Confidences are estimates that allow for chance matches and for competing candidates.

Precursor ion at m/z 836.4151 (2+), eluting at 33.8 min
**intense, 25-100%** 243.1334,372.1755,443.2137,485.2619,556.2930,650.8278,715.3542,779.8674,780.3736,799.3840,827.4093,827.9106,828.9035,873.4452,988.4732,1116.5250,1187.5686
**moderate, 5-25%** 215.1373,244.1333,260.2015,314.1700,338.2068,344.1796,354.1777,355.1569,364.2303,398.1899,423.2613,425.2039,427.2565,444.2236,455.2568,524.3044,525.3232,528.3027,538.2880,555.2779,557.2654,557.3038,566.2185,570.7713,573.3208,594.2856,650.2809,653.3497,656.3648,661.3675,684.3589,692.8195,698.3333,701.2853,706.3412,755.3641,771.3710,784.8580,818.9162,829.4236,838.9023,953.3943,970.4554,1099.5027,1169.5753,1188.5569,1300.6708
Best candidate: LEELAQDPDHTYLK, probability 0.99
Monoisotopic mass: 1670.8152 Da | Precursor mass error: +0.3 ppm | Matched intensity: 76% | Bond coverage: 11 of 13 | Residues whose order the peaks leave open: P8-D9, L13-K14
Annotation: a2 = 215.1373 | b2 = 243.1334 | y2 = 260.2015 | internal ELA = 314.1700 | a3 = 344.1796 | b3 = 372.1755 | y3 = 423.2613 | internal EELA = 443.2137 | b4 = 485.2619 | y4 = 524.3044 | a5 = 528.3027 | b5-H2O = 538.2880 | b5 = 556.2930 | y10(2+) = 594.2856 | y11(2+) = 650.8278 | a6 = 656.3648 | y5 = 661.3675 | b6 = 684.3589 | y12-H2O(2+) = 706.3412 | y12(2+) = 715.3542 | y13-NH3(2+) = 771.3710 | y13(2+) = 779.8674 | y13(2+) iso1 = 780.3736 | b7 = 799.3840 | prec-H2O(2+) = 827.4093 | prec-NH3(2+) = 827.9106 | y7 = 873.4452 | y8-H2O = 970.4554 | y8 = 988.4732 | y9-NH3 = 1099.5027 | y9 = 1116.5250 | y10-H2O = 1169.5753 | y10 = 1187.5686 | y11 = 1300.6708

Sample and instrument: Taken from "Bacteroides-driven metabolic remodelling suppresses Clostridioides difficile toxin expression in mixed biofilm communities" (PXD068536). Organism(s): Phocaeicola dorei CL02T00C15. The sample: strain: CL02T00C15; medium: SAB+ broth. enzyme=trypsin. Spectra were acquired on timsTOF Pro.